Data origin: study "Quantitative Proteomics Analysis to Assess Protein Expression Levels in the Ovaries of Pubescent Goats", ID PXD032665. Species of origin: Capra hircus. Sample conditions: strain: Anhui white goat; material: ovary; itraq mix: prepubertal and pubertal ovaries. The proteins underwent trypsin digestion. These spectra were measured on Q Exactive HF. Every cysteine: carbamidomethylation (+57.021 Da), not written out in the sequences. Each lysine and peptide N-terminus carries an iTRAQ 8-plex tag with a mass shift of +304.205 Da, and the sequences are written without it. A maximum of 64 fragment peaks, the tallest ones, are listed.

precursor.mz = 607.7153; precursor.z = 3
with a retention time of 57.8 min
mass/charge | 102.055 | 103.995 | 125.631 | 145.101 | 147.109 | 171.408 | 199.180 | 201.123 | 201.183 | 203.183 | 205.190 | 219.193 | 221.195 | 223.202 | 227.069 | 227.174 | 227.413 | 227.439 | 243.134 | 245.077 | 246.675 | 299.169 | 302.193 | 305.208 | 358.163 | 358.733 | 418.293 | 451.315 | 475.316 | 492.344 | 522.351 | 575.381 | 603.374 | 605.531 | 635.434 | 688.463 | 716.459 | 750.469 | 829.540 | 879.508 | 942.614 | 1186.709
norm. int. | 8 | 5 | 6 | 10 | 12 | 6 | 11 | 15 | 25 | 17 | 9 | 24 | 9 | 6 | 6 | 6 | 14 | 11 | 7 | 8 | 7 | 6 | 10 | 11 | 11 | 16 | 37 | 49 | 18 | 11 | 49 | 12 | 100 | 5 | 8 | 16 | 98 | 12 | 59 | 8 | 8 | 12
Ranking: {"LGQLLLEDIAK": "very high, 99%"}
Modifications: only the fixed ones | Chemical formula: C69[13C]14H145N19[15N]2O23 | Mass error: +0.4 ppm | Matched intensity: 70% | Cleavages seen: 10 of 10 | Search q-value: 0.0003 | Residues the ladder does not order: none
Fragment assignments:
- 451.315: y1
- 522.351: y2
- 635.434: y3
- 750.469: y4
- 879.508: y5
- 418.293: b1
- 475.316: b2
- 603.374: b3
- 716.459: b4
- 829.540: b5
- 942.614: b6
- 1186.709: b8
- 575.381: a3
- 688.463: a4
- 199.180: internal LL-CO
- 227.174: internal LL
- 243.134: internal LE
- 245.077: internal ED
- 299.169: internal GQL
- 102.055: imm. E
- 305.208: cleaved tag